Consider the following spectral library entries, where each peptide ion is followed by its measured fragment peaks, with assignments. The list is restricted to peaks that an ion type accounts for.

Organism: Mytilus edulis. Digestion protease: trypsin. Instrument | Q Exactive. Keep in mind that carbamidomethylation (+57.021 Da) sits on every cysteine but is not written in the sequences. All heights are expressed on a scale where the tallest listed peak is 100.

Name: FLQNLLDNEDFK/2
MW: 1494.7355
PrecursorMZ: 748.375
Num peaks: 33
120.080 100 immonium F
129.102 20 y1-H2O
130.086 9 y1-NH3
147.112 14 y1
200.139 8 internal-NL-CO
226.081 7 internal-NE-H2O
228.133 6 internal-NL
230.076 5 internal-DN
233.164 55 a2
242.148 7 internal-LQ
243.109 15 internal-QN
244.092 5 internal-NE
261.159 16 b2
294.180 34 y2
356.191 12 internal-LQN
359.116 7 internal-DNE
389.220 8 b3
409.207 16 y3
474.147 9 internal-DNED
486.233 7 b4-NH3
503.263 7 b4
538.245 9 y4
609.292 10 y10-H2O 2+
609.790 10 y10-NH3 2+
652.292 26 y5
750.292 5 y6-NH3
767.315 42 y6
880.403 50 y7
993.486 20 y8
1090.493 6 y9-NH3
1107.527 29 y9
1218.563 17 y10-NH3
1235.576 11 y10
Assignment confidence: 0.99